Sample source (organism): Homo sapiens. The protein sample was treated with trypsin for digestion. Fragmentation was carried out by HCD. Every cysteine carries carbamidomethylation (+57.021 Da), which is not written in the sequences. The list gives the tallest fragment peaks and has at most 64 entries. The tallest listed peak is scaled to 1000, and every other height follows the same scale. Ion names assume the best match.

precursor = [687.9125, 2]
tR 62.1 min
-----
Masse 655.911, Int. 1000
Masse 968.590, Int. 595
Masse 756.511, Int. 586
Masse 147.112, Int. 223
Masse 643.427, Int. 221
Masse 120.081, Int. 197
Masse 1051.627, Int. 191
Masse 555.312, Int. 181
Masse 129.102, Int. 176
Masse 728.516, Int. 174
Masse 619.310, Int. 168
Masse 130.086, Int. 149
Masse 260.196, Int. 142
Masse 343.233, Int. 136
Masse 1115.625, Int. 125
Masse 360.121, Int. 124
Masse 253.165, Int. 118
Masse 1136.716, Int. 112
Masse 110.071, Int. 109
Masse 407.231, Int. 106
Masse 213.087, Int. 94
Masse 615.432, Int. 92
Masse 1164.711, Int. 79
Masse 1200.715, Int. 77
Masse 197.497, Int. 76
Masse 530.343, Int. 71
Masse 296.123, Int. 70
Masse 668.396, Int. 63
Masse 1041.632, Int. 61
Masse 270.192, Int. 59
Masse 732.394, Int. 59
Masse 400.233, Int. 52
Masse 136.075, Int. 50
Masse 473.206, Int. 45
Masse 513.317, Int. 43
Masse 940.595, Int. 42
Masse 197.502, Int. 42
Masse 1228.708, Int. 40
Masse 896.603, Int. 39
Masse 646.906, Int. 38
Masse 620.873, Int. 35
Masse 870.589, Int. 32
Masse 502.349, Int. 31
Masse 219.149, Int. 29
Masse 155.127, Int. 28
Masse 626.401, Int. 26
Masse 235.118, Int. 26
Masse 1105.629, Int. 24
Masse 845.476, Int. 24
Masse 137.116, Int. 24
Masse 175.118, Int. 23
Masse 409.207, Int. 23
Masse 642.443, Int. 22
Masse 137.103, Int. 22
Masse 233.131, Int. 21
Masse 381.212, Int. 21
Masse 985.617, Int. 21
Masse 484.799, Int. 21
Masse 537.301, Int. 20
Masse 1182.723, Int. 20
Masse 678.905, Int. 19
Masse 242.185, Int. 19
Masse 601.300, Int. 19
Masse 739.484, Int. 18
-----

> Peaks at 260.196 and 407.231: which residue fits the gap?
The interval measures 147.035 and matches methionine (M) with oxidation, residue mass 147.035.

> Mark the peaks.
147.112 is y1; 260.196 is y2; 407.231 is y3; 619.310 is y5; 732.394 is y6; 845.476 is y7; 1105.629 is y9; 270.192 is b2; 530.343 is b4; 643.427 is b5; 756.511 is b6; 968.590 is b8; 484.799 is b8^2+; 1115.625 is b9; 1228.708 is b10; 129.102 is y1-H2O; 130.086 is y1-NH3; 242.185 is y2-H2O; 343.233 is y3-CH4SO; 555.312 is y5-CH4SO; 601.300 is y5-H2O; 668.396 is y6-CH4SO; 1041.632 is y9-CH4SO; 253.165 is b2-NH3; 400.233 is b3-NH3; 513.317 is b4-NH3; 626.401 is b5-NH3; 739.484 is b6-NH3; 1051.627 is b9-CH4SO; 1164.711 is b10-CH4SO; 502.349 is a4; 615.432 is a5; 728.516 is a6; 940.595 is a8; 1200.715 is a10; 655.911 is precursor-CH4SO^2+; 678.905 is precursor-H2O^2+; 213.087 is PD internal; 360.121 is PDM(+15.99) internal; 473.206 is LPDM(+15.99) internal; 120.081 is immonium F

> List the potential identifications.
- IRFLILPDM(+15.99)LK | 99%